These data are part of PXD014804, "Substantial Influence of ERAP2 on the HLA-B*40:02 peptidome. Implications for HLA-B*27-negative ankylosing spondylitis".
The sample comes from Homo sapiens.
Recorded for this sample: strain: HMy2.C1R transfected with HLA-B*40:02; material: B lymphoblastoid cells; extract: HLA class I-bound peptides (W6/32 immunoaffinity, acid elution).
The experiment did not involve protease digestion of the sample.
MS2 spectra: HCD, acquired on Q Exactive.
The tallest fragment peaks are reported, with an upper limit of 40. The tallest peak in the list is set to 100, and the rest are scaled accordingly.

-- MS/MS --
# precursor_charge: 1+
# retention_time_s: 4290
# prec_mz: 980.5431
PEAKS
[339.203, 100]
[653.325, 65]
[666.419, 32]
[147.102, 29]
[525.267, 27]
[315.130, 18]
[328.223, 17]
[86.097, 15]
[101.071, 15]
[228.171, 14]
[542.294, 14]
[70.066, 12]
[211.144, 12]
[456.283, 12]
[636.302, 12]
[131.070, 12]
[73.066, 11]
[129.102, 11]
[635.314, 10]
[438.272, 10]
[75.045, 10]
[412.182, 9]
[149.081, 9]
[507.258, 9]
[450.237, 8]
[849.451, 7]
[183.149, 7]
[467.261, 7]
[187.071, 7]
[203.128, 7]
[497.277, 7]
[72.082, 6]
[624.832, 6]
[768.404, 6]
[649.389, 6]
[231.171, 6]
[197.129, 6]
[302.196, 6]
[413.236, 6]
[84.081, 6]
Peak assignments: {"Imm-P": 70.066, "Imm-V": 72.082, "Imm-L/I": 86.097, "Imm-Q": 101.071, "PL-28 internal": 183.149, "b2": 187.071, "PV internal": 197.129, "PL internal": 211.144, "y2": 231.171, "b3": 315.130, "y3": 328.223, "QPL internal": 339.203, "b4": 412.182, "y4-18": 438.272, "y4": 456.283, "QPLQ internal": 467.261, "b5-18": 507.258, "b5": 525.267, "b6-18": 635.314, "b6-17": 636.302, "y6-17": 649.389, "b6": 653.325, "y6": 666.419, "b8": 849.451}
Suggested sequence: GEQPLQPVL
P(correct): 99%
PTMs: none; Mass error: +2.0 ppm; Source protein: H/ACA ribonucleoprotein complex non-core subunit NAF1 (NAF1, Q96HR8); Residues: 63-71; Precursor neutral mass: 979.536 Da